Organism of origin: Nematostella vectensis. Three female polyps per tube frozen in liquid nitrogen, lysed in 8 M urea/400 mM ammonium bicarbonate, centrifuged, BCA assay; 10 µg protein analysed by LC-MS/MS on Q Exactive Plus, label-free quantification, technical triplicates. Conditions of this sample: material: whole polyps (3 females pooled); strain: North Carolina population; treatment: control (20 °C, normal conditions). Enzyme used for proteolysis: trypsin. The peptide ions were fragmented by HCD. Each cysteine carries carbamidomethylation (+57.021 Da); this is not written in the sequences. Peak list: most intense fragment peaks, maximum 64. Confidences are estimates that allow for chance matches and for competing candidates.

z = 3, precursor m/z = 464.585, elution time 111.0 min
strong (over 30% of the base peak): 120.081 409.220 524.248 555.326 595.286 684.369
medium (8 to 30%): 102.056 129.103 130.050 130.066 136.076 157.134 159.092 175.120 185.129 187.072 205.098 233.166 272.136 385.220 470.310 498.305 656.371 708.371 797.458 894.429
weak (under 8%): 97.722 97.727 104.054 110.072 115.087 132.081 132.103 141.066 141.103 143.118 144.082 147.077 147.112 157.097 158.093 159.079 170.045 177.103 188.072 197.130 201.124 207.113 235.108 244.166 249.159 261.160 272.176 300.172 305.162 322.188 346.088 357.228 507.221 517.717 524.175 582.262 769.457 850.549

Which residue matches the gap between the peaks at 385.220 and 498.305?
Taking the difference yields 113.085, in agreement with leucine or isoleucine (L/I), residue mass 113.084.

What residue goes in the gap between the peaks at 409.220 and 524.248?
A gap of 115.028 fits aspartate (D), residue mass 115.027.

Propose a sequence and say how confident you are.
RDLIGELADSFR
Probability: 0.99

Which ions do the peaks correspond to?
175.120 (y1), 322.188 (y2), 409.220 (y3), 524.248 (y4), 595.286 (y5), 708.371 (y6), 894.429 (y8), 272.136 (b2), 385.220 (b3), 498.305 (b4), 555.326 (b5), 684.369 (b6), 797.458 (b7), 158.093 (y1-NH3), 305.162 (y2-NH3), 507.221 (y4-NH3), 357.228 (a3), 470.310 (a4), 656.371 (a6), 769.457 (a7), 157.134 (int LA-CO), 185.129 (int LA), 187.072 (int GE), 207.113 (int SF-CO), 235.108 (int SF), 102.056 (E immonium), 120.081 (F immonium)

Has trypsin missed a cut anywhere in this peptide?
Yes, 1; the enzyme did not cut after R1.

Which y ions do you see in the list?
y1, y2, y3, y4, y5, y6 and y8.

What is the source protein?
alpha-L-fucosidase (NEMVEDRAFT_v1g198796, A7RLD1), residues 151 to 162.